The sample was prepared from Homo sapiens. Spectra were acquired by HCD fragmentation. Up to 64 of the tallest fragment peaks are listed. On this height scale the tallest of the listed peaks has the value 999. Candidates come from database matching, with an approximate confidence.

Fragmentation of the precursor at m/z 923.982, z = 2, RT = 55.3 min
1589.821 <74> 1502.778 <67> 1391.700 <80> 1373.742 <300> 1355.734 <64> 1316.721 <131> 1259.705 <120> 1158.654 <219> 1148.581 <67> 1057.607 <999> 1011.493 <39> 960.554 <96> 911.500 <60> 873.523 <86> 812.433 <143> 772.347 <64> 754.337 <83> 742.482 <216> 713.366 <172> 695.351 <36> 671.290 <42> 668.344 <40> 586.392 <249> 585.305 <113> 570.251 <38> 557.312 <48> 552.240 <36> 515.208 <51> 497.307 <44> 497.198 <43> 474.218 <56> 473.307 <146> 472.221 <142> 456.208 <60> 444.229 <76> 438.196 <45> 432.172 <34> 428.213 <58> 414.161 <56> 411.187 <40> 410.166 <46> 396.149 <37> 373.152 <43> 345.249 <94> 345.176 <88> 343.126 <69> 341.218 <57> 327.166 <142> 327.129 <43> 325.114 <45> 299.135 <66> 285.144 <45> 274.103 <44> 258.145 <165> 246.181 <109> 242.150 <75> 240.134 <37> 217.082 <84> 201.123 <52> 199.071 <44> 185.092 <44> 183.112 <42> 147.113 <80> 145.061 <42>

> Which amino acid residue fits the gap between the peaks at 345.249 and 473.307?
A gap of 128.058 fits glutamine (Q), residue mass 128.059.

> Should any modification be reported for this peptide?
Nope.

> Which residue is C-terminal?
That is lysine (K).

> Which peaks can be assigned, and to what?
{"y1 +K": 147.113, "y2 +V": 246.181, "y3 +V": 345.249, "y4 +Q": 473.307, "y5 +L": 586.392, "y7 +GV": 742.482, "y8 +M": 873.523, "y9 +S": 960.554, "y10 +P": 1057.607, "y11 +T": 1158.654, "y12 +T": 1259.705, "y13 +G": 1316.721, "y14 +G": 1373.742, "y15 +E": 1502.778, "y16 +S": 1589.821, "b2 +SG": 145.061, "b3 +L": 258.145, "b4 +S": 345.176, "b5 +E": 474.218, "y14-H2O": 1355.734, "b3-H2O": 240.134, "b4-H2O": 327.166, "b5-H2O": 456.208, "b7-H2O": 570.251, "b9-H2O": 772.347, "internal-LS-H2O": 183.112, "internal-PS": 185.092, "internal-SE-H2O": 199.071, "internal-LS": 201.123, "internal-SE": 217.082, "internal-LQ": 242.150, "internal-SEG": 274.103, "internal-VLQ": 341.218, "internal-PSMG": 373.152, "internal-PSMGV": 472.221, "internal-PSMGVL": 585.305}

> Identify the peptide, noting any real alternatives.
1. SGLSEGGTTPSMGVLQVVK	0.99